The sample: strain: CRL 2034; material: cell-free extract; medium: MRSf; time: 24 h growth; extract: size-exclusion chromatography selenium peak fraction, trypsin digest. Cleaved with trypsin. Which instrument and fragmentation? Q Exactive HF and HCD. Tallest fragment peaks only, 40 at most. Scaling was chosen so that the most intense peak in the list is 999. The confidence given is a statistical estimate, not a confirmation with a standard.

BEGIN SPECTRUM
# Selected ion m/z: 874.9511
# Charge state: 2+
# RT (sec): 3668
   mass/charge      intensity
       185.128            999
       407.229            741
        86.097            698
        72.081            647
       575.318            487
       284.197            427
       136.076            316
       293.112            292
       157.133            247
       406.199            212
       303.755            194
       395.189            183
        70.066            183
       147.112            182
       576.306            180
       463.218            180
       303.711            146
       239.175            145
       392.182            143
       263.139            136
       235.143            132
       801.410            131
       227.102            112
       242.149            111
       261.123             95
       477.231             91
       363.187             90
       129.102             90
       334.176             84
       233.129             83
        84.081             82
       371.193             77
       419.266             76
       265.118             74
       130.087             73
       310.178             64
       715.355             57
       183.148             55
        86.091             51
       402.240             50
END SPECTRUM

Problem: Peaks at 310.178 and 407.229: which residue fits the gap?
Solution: With a residue mass of 97.053, proline (P) matches the gap of 97.051.

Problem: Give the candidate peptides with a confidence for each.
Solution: IAVYELQMPEPAPYK, confident

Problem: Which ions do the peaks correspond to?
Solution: 70.066 P immonium; 72.081 V immonium; 84.081 K-NH3 immonium; 86.097 L/I immonium; 129.102 y1-H2O; 130.087 y1-NH3; 136.076 Y immonium; 147.112 y1; 157.133 a2; 185.128 b2; 227.102 int(PE); 233.129 int(PY-CO); 235.143 int(VY-CO); 242.149 int(LQ); 261.123 int(PY); 263.139 int(VY); 265.118 int(YE-CO); 284.197 b3; 293.112 int(YE); 310.178 y2; 334.176 int(AVY); 371.193 int(ELQ); 392.182 int(VYE); 395.189 int(PEPA); 406.199 int(YEL); 407.229 y3; 463.218 int(AVYE); 575.318 y5; 576.306 b5; 801.410 y7